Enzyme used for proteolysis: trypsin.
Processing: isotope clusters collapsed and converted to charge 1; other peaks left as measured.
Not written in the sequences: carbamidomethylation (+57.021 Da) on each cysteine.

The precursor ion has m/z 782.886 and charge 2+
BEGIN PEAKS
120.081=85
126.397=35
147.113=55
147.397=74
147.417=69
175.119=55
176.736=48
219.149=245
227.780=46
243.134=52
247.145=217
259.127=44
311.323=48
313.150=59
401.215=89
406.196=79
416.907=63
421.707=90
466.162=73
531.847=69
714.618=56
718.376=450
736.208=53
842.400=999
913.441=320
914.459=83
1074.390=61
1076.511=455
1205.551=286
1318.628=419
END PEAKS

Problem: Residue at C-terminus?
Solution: Arginine [R].

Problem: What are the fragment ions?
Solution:
y1+: 175.119
y3+: 401.215
y7+: 842.400
y7++: 421.707
y8+: 913.441
y9+: 1076.511
y10+: 1205.551
y11+: 1318.628
b2+: 247.145
a2+: 219.149
int(LE): 243.134
int(PQS): 313.150
int(LEY): 406.196
imm F: 120.081

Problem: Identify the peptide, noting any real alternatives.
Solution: FVLEYAPQSEPER
Confidence: confident, 99%
Not ruled out: none in contention